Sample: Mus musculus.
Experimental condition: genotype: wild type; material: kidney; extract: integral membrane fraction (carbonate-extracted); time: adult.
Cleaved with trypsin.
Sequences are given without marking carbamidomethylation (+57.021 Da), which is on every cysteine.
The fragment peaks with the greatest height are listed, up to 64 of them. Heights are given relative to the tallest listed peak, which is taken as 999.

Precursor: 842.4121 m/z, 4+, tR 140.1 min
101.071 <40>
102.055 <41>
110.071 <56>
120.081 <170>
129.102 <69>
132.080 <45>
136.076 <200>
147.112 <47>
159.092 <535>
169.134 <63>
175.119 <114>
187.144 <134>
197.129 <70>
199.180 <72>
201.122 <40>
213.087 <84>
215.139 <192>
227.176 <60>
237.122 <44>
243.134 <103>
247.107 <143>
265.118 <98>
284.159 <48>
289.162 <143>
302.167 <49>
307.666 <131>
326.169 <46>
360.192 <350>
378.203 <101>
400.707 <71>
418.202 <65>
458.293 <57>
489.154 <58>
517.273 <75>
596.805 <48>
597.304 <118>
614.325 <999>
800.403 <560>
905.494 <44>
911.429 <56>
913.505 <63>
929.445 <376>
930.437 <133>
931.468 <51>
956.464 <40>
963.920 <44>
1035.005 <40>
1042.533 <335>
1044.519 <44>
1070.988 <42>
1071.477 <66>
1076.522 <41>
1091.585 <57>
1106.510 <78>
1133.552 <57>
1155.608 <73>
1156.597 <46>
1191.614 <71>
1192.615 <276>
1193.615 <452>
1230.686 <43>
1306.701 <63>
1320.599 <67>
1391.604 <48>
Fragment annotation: y5 = 614.33, y6 = 800.40, imm W = 159.09, y7 = 929.45, y8 = 1042.53, imm Y = 136.08, b2 = 215.14, imm F = 120.08, y2 = 289.16, a2 = 187.14, y5++ = 307.67, y5-NH3 = 597.30, y1 = 175.12, int. LE = 243.13, b21++ = 1106.51, y4 = 517.27, y9 = 1155.61, int. IL-CO = 199.18, y6++ = 400.71, b2-H2O = 197.13, y3 = 418.20, int. IL = 227.18, b11 = 1091.59, imm H = 110.07, y7-H2O = 911.43, b3 = 302.17, b3-H2O = 284.16, int. PVE = 326.17, b20++ = 1070.99, imm E = 102.06
Peptide: ITSNSGFLGLTFHLYSGDN[Deamidated]DAILEWPVENR
ID confidence: 45%
Lower-ranked matches: ITSN[Deamidated]SGFLGLTFHLYSGDNDAILEWPVENR, 30%
Same sequence; the site is what is uncertain.
Measured neutral mass: 3365.619 Da